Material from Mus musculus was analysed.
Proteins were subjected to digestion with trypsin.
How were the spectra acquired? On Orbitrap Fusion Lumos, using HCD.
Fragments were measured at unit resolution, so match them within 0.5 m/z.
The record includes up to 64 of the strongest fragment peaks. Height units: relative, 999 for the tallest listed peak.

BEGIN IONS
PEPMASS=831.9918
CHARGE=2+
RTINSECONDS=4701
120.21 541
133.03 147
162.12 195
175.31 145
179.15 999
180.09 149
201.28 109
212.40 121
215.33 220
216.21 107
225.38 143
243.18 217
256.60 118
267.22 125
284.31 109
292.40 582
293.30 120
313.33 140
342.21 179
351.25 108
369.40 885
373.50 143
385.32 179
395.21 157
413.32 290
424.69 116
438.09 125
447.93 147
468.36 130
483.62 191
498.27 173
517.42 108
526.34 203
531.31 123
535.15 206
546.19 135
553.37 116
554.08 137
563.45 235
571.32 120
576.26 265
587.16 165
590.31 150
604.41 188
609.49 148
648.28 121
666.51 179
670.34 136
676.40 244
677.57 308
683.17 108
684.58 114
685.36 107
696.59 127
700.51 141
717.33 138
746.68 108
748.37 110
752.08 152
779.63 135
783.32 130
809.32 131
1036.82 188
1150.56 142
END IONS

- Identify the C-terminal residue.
  It is arginine (R).

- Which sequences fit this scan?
  EILGLTGVALEVVPPR - very high

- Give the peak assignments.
  y1 +R (175.31), y3 +PP (369.40), y4 +V (468.36), y6 +EV (696.59), y10 (1036.82), b2 +EI (243.18), b4 +LG (413.32), b5 +L (526.34), b7 +TG (684.58), y3-H2O (351.25), b4-H2O (395.21), b6-H2O (609.49), b7-H2O (666.51), a4 (385.32)

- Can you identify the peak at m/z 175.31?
  The ion y1 accounts for m/z 175.31: the last residue (R), charge 1+.